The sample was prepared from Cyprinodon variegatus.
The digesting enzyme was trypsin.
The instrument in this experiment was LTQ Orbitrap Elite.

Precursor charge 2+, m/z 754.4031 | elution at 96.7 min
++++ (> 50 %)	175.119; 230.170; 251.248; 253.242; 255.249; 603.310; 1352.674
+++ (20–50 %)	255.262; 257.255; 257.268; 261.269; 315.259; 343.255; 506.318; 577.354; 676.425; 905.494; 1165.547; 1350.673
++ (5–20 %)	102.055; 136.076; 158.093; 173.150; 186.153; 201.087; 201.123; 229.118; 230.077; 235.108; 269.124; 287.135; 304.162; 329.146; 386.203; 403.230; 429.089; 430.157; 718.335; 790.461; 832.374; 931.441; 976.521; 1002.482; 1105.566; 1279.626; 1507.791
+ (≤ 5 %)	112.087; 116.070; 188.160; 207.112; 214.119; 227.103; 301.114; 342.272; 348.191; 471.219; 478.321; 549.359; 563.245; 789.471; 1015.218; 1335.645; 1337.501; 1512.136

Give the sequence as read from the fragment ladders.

For the precursor at m/z 754.4031 in charge state 2+, the neutral mass is 1506.792 Da.

Reading from the C-terminal end, the y series starts at water plus a proton (19.018):
y1 175.119: +156.101 = R
y2 304.162: +129.043 = E
y3 403.230: +99.068 = V
y5 603.310: +200.080 = possibly A + E (order not shown)
y6 718.335: +115.025 = D
y7 832.374: +114.039 = N
y8 931.441: +99.067 = V
y9 1002.482: +71.041 = A
y10 1165.547: +163.065 = Y
Subtracting the last y ion from MH+: 342.25 = L/I with the terminal +229.16

b ladder, read from the N-terminal end, beginning with a proton (1.007):
b1 343.255: +342.248 = L/I with the terminal +229.16
b2 506.318: +163.063 = Y
b3 577.354: +71.036 = A
b4 676.425: +99.071 = V
b5 790.461: +114.036 = N
b6 905.494: +115.033 = D
b7 976.521: +71.027 = A
b8 1105.566: +129.045 = E
The gap from the last b ion to the whole peptide (MH+, less water) is 384.22, which corresponds to an open gap

The matched sequence, (tmt)-LYAVNDAEVER, has a theoretical mass of 1506.788 Da. These steps cannot tell L from I.

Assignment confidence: confident
Marked peaks: 175.119 is y1, 304.162 is y2, 403.230 is y3, 603.310 is y5, 718.335 is y6, 832.374 is y7, 931.441 is y8, 1002.482 is y9, 1165.547 is y10, 343.255 is b1, 506.318 is b2, 577.354 is b3, 676.425 is b4, 790.461 is b5, 905.494 is b6, 976.521 is b7, 1105.566 is b8, 158.093 is y1-NH3, 287.135 is y2-NH3, 386.203 is y3-NH3, 315.259 is a1, 478.321 is a2, 549.359 is a3, 1507.791 is prec, 201.087 is int. AE, 201.123 is int. EV-CO, 207.112 is int. YA-CO, 214.119 is int. VN, 229.118 is int. EV, 230.077 is int. ND, 235.108 is int. YA, 301.114 is int. NDA, 329.146 is int. VND, 430.157 is int. NDAE, 102.055 is imm E, 112.087 is imm R-NH3, 136.076 is imm Y, 230.170 is whole tag